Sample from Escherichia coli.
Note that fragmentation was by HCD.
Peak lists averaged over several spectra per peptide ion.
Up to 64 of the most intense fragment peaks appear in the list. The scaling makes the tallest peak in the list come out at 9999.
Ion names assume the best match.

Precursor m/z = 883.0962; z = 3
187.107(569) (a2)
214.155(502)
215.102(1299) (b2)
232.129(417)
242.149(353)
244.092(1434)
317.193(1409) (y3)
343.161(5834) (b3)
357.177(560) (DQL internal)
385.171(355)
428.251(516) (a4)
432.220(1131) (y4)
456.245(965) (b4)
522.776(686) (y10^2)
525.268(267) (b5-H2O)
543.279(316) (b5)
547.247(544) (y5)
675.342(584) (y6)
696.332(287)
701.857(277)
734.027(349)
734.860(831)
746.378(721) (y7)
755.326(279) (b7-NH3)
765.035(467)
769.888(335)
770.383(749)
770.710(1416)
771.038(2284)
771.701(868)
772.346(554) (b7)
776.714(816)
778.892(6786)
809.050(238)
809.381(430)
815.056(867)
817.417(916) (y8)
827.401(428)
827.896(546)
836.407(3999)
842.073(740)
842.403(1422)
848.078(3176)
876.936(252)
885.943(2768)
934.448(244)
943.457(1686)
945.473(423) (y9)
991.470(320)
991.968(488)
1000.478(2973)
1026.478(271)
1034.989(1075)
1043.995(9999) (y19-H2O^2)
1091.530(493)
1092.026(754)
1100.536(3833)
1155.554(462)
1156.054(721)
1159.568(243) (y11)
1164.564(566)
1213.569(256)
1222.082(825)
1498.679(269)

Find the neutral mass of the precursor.
Computed: 2646.267 Da. Method: (m/z − 1.00728) × 3.

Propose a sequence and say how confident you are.
VDQLSNDVNAM[Oxidation]R[Trimethyl]SDVQAAKDDAAR
Confidence in the match: high